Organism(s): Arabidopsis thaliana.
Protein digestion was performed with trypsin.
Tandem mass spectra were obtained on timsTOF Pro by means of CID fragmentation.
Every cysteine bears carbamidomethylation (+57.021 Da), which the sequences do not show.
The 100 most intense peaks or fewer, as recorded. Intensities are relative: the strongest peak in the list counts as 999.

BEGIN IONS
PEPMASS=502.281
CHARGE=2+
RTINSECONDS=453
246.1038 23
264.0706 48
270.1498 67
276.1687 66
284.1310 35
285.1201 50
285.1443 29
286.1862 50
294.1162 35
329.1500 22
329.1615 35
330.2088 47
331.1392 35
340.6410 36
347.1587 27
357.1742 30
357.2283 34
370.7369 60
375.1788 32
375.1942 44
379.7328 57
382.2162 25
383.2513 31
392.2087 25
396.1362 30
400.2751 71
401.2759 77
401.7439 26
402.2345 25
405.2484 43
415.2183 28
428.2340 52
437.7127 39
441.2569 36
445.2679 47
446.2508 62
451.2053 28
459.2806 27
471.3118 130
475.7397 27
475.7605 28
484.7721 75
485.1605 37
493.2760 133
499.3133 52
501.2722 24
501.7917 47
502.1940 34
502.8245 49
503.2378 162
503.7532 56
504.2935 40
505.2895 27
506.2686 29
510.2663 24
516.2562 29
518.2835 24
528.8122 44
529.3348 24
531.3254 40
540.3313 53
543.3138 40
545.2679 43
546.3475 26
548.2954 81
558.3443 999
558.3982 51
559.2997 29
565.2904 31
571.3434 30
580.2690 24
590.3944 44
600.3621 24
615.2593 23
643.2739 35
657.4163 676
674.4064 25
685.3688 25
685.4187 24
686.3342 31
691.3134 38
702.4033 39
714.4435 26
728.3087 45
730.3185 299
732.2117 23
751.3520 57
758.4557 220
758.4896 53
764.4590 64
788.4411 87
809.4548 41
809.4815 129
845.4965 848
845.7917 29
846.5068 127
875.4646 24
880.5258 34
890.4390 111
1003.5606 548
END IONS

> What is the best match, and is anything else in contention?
{"SASTVSAPKR": 0.99}

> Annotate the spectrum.
246.1038 [b3] | 286.1862 [y2-NH3] | 329.1500 [b4-H2O] | 347.1587 [b4] | 379.7328 [y7 2+] | 400.2751 [y3] | 415.2183 [b9 2+] | 471.3118 [y4] | 493.2760 [prec-H2O 2+] | 540.3313 [y5-H2O] | 558.3443 [y5] | 657.4163 [y6] | 758.4557 [y7] | 845.4965 [y8] | 846.5068 [y8 iso1] | 1003.5606 [prec]

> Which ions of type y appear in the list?
y3, y4, y5, y6, y7 and y8.

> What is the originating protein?
3-oxoacyl-[acyl-carrier-protein] synthase I, chloroplastic (KAS1, P52410), residues 46 to 55 (other genes whose proteins hold it: 1).